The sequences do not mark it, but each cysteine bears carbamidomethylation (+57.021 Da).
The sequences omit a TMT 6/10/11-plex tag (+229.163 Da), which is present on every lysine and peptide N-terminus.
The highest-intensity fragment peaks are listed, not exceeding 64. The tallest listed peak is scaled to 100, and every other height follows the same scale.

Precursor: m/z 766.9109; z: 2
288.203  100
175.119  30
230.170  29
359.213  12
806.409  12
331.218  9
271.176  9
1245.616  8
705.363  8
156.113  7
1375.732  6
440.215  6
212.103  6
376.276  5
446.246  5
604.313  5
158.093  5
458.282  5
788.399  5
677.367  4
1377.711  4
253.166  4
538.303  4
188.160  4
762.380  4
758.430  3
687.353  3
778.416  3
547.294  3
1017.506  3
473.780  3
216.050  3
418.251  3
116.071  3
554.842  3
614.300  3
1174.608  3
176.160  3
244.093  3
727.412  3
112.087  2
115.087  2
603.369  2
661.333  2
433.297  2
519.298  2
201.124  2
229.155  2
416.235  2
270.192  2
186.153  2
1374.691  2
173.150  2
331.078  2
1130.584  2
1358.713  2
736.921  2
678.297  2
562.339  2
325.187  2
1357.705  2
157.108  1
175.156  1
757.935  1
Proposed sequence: ESTGTTPNIDIR - 99%
Theoretical neutral mass: 1531.8045 Da
Error: +1.8 ppm
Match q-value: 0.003
Species: Mus musculus
Observed mass: 1531.807 Da
Specificity: one end was not made by the enzyme
Stretches of unproven order: P7-N8
Explained peaks: 112.087 (imm. R-NH3), 157.108 (y1-H2O), 158.093 (y1-NH3), 175.119 (y1), 212.103 (int(PN)), 230.170 (cleaved tag), 270.192 (y2-H2O), 271.176 (y2-NH3), 288.203 (y2), 325.187 (int(PNI)), 331.218 (a1), 359.213 (b1), 418.251 (a2), 440.215 (int(PNID)), 446.246 (b2), 519.298 (a3), 547.294 (b3), 604.313 (b4), 677.367 (a5), 687.353 (b5-H2O), 705.363 (b5), 727.412 (y6), 778.416 (a6), 788.399 (b6-H2O), 806.409 (b6), 1017.506 (b8), 1130.584 (b9), 1174.608 (y11), 1245.616 (b10), 1358.713 (b11)

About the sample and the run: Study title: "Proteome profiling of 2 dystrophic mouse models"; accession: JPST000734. Taxonomy: Mus musculus. The sample: strain: C57BL/6 background; material: tibialis anterior muscle; health: mixed: healthy and Duchenne muscular dystrophy models; time: 16 weeks of age; multiplexed genotypes: wild type, mdx, mdx52 (3 mice each); fraction: IEF fraction 33. Proteolytic enzyme: trypsin. Fragmentation was carried out by HCD, with Q Exactive as the instrument.